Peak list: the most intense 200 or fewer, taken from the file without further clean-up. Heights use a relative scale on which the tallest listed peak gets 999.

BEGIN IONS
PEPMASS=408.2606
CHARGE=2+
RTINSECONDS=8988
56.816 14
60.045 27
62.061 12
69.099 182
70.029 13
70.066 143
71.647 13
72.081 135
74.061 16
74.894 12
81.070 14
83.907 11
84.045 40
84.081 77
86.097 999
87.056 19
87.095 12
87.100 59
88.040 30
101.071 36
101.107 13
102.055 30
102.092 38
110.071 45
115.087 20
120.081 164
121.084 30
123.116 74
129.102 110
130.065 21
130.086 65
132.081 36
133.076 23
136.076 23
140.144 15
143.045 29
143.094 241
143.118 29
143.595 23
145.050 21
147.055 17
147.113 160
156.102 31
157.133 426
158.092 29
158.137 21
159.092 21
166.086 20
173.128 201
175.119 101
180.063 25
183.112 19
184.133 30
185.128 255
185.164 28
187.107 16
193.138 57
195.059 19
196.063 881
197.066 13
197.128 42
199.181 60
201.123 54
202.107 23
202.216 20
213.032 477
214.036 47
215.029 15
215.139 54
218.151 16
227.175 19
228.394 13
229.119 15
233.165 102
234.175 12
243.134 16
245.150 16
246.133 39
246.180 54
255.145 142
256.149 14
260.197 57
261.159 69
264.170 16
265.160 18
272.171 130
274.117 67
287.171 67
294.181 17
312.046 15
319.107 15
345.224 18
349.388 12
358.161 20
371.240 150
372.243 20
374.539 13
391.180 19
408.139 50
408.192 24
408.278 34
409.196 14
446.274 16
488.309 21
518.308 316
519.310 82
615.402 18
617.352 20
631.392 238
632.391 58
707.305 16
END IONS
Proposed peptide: ALLFVPR
Assignment confidence: near certain, 99%
Molecular formula: C40H66N10O8
Monoisotopic mass: 814.5065 Da
Precursor error: +0.2 ppm
Explained intensity: 47%
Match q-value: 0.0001
Ion assignments:
86.097 immonium L/I
157.133 a2
518.308 y4
185.128 b2
631.392 y5
120.081 immonium F
371.240 y3
70.066 immonium P
255.145 y2-NH3
72.081 immonium V
272.171 y2
233.165 internal-LF-CO
175.119 y1
519.310 y4 M+1
261.159 internal-LF
199.181 internal-LL-CO
87.100 immonium L/I M+1
632.391 y5 M+1
197.128 internal-VP
121.084 immonium F M+1
158.092 y1-NH3
158.137 a2 M+1
372.243 y3 M+1
227.175 internal-LL
256.149 y2-NH3 M+1

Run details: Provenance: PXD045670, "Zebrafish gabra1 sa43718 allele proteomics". The sample analysed here came from Danio rerio. Sample details: material: whole brain homogenate. Digestion protease: trypsin. Acquisition instrument: Q Exactive.